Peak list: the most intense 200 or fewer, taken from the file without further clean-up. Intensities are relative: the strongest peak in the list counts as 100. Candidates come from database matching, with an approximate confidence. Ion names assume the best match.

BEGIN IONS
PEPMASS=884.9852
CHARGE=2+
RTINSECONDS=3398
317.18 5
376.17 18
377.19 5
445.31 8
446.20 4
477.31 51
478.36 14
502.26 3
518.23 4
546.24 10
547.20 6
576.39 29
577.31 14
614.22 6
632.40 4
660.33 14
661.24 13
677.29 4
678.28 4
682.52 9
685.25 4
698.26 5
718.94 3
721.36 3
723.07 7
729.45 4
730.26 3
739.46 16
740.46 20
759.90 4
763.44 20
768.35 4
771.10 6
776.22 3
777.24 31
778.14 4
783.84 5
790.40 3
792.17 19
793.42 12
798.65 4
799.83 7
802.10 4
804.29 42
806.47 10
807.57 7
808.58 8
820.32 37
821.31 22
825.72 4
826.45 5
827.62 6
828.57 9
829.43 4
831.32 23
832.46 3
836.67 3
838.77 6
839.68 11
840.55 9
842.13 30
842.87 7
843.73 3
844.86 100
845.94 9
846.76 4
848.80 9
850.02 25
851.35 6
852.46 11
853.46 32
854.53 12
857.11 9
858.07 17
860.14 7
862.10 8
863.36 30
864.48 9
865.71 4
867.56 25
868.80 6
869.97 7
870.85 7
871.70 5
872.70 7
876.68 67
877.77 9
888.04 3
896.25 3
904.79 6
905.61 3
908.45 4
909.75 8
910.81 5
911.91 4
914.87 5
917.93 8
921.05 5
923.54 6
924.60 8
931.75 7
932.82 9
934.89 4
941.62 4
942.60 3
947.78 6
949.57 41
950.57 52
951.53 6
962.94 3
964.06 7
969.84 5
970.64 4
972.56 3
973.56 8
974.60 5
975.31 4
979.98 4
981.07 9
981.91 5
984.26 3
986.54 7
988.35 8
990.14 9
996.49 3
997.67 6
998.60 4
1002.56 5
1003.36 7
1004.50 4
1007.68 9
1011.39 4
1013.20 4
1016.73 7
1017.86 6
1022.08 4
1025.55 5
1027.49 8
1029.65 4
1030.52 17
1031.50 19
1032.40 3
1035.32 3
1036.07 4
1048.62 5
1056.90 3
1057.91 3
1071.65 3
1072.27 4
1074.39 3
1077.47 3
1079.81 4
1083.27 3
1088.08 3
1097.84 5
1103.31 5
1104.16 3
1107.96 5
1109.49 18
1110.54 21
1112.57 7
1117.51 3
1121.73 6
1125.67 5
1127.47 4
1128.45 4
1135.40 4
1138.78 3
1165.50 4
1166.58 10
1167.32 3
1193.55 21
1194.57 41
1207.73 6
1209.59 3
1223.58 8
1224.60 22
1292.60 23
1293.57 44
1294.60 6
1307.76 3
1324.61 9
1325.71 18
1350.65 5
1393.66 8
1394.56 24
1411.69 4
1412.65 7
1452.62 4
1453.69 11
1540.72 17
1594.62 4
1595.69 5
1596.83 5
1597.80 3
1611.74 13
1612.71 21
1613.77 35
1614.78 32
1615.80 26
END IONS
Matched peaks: 317.18: b1 | 376.17: y1 | 377.19: y1 isotope | 445.31: b2 | 477.31: y2 | 478.36: y2 isotope | 546.24: b3 | 576.39: y3 | 577.31: y3 isotope | 632.40: a4 | 660.33: b4 | 739.46: y4 | 820.32: b5 | 821.31: b5 isotope | 852.46: y5 | 949.57: y6 | 1030.52: b7 | 1109.49: y7 | 1193.55: b8 | 1223.58: y8 | 1292.60: b9 | 1324.61: y9 | 1393.66: b10
Interpretation: [+229.1629]-SQTNC[+57.0215]PLYVTK[+229.1629] (confident)
Monoisotopic mass: 1767.9595 Da | Matched intensity: 19% | Source protein: Dihydropyrimidinase-related protein 3 (DPYSL3, Q14195) | Protein positions: 244-254 | Observed mass: 1767.956 Da | Order not shown by the fragments: none

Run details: This sample is of Homo sapiens origin. The proteins underwent trypsin digestion. How were the spectra acquired? On Orbitrap Fusion, using CID. Fragment masses are of low resolution, good to about 0.5 m/z.